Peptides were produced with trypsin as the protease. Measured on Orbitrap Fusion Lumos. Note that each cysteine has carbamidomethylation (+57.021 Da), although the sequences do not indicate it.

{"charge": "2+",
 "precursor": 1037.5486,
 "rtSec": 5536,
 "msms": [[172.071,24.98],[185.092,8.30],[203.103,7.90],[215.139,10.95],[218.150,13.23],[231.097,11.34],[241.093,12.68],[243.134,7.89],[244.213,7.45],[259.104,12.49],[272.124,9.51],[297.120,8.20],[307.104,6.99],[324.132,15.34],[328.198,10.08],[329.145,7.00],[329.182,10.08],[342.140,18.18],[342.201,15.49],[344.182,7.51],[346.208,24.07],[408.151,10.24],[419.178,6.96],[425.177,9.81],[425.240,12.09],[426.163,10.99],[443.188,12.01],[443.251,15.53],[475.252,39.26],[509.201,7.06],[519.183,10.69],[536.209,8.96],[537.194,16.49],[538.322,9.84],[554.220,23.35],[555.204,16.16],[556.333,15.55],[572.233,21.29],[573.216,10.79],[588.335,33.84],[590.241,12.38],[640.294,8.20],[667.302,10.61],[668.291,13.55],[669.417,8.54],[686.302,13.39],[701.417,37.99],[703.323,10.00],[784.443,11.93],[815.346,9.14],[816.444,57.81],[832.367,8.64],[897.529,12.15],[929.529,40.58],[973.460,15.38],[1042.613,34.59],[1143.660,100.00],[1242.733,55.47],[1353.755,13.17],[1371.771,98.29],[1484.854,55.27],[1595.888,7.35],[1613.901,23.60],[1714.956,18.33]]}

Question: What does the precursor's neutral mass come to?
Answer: 2073.083 Da, the result of (m/z minus 1.00728) times 2.

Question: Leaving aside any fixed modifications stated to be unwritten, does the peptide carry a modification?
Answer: No reportable modification.

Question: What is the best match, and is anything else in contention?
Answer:
#1 GNSTTEIEVTLIDLLEQAK, 0.99

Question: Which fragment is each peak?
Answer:
- b(2), 172.071
- internal TT-H2O, 185.092
- internal TT, 203.103
- internal TL, 215.139
- y(2), 218.150
- internal TE, 231.097
- b(3)-H2O, 241.093
- internal EI, 243.134
- b(3), 259.104
- y(3)-H2O, 328.198
- internal EQA, 329.145
- y(3)-NH3, 329.182
- b(4)-H2O, 342.140
- internal IEV, 342.201
- internal TEI, 344.182
- y(3), 346.208
- internal STTE, 419.178
- b(5)-H2O, 443.188
- internal IEVT, 443.251
- y(4), 475.252
- b(6)-H2O, 572.233
- b(6)-NH3, 573.216
- y(5), 588.335
- b(6), 590.241
- b(7)-NH3, 686.302
- y(6), 701.417
- b(7), 703.323
- b(8)-NH3, 815.346
- y(7), 816.444
- b(8), 832.367
- y(8), 929.529
- y(9), 1042.613
- y(10), 1143.660
- y(11), 1242.733
- y(12)-H2O, 1353.755
- y(12), 1371.771
- y(13), 1484.854
- y(14)-H2O, 1595.888
- y(14), 1613.901
- y(15), 1714.956

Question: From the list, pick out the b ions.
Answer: b2, b3, b6, b7 and b8.